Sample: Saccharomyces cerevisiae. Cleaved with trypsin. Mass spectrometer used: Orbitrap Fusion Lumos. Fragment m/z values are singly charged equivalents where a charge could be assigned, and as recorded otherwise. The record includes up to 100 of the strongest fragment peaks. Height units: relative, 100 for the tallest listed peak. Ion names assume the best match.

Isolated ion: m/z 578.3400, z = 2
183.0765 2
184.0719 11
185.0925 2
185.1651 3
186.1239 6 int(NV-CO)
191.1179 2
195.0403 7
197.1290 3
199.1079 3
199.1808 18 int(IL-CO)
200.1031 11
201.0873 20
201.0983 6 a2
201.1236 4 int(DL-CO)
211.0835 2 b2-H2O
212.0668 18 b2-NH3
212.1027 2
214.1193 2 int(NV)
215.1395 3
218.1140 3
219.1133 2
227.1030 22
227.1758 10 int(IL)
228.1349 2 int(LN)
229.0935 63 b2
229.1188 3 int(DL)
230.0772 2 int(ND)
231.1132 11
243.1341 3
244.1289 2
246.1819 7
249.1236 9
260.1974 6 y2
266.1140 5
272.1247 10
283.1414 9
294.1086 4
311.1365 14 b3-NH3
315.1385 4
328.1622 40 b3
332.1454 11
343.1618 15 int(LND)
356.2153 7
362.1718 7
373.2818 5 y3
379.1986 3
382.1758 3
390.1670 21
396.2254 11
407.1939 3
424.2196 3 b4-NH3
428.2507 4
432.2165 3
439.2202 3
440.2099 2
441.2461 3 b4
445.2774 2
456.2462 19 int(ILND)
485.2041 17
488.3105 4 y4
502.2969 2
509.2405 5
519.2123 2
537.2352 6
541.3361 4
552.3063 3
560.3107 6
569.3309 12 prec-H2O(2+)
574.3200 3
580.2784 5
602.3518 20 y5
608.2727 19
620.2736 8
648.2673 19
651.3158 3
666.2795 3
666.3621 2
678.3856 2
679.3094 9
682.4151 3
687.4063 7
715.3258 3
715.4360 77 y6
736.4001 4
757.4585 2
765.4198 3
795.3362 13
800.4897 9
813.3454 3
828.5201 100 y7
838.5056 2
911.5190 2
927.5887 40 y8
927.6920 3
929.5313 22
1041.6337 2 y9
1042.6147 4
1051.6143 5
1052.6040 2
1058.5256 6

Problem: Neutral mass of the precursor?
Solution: Multiplying (m/z − 1.00728) by 2 gives a neutral mass of 1154.665 Da.

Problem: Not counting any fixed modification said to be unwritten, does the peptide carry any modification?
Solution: The answer is no.

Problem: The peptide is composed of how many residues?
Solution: 10 residues in total.

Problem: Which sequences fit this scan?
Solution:
* NNVILNDLLK - 99%